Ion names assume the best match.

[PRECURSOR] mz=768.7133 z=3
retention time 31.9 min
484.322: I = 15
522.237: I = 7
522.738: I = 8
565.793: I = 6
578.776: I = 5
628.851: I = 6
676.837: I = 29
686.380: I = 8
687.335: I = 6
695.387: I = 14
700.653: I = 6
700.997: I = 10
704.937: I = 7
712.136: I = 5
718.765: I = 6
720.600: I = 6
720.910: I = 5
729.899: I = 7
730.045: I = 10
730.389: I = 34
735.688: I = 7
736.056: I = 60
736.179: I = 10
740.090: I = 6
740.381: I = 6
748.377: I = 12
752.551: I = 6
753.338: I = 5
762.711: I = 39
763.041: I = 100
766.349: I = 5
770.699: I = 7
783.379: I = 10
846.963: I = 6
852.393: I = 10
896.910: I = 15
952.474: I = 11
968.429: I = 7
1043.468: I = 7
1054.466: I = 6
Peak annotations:
precursor-NH3 3+ 763.041
precursor-H3PO4 3+ 736.056
precursor-H2O 3+ 762.711
y11 2+ 676.837
y4 484.322
b12 2+ 695.387
y6 748.377
b8 952.474
b12-H2O 2+ 686.380
y8 2+ M+1 522.738
y8 2+ 522.237
b13-H3PO4 2+ 729.899
y8 1043.468
b10-H2O 2+ 565.793
b6 740.381
y9 2+ 578.776
Top candidate: QEEKPKPDPVLKS(+79.97)PS(+79.97)PVLR (confidence 90%)
Formula: C96H164N26O35P2; Calculated monoisotopic mass: 2303.1328 Da; Explained intensity: 62%; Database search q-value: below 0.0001; Protein: Eukaryotic translation initiation factor 4 gamma 3 (EIF4G3, O43432); Position in protein: 218-236; Species: Homo sapiens

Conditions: Taxon: Homo sapiens. Proteins were digested with trypsin. Instrument: autoflex.